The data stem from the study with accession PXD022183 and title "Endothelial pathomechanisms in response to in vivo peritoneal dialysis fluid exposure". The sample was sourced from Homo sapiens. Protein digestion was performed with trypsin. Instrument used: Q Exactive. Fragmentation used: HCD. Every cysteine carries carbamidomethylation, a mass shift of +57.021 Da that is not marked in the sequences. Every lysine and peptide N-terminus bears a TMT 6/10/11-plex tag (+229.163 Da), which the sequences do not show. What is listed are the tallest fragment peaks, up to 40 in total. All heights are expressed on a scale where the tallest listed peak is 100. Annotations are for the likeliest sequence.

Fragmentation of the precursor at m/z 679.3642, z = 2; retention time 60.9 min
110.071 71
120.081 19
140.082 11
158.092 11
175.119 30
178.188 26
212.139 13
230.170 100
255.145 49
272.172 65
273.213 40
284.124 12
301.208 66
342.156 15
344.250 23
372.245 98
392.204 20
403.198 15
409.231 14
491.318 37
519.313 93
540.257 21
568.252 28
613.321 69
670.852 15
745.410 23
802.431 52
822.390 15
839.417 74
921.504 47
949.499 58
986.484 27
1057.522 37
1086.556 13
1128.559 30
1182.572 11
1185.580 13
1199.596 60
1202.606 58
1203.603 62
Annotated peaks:
110.071  imm H
120.081  imm F
158.092  y1-NH3
175.119  y1
230.170  tag ion
255.145  y2-NH3
272.172  y2
273.213  a1
284.124  internal PEG
301.208  b1
342.156  internal GFH
344.250  a2
372.245  b2
392.204  y3-NH3
409.231  y3
491.318  a3
519.313  b3
568.252  internal PEGFH
613.321  y5
670.852  precursor-NH3^2+
745.410  b5
802.431  b6
822.390  y7-NH3
839.417  y7
921.504  a7
949.499  b7
986.484  y8
1057.522  y9
1086.556  b8
Candidate: AAFPEGFHPR 99%
Modified residues: only the fixed ones | Formula: C61[13C]4H93N16[15N]O15 | Calculated mass: 1356.7142 Da | Error: -0.2 ppm | Share of listed intensity explained: 79% | Cleavages seen: 8 of 9 | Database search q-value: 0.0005 | From protein: Hormone-sensitive lipase (LIPE, Q05469) | Residues: 939-948 | Taxon: Homo sapiens | Precursor neutral mass: 1356.714 Da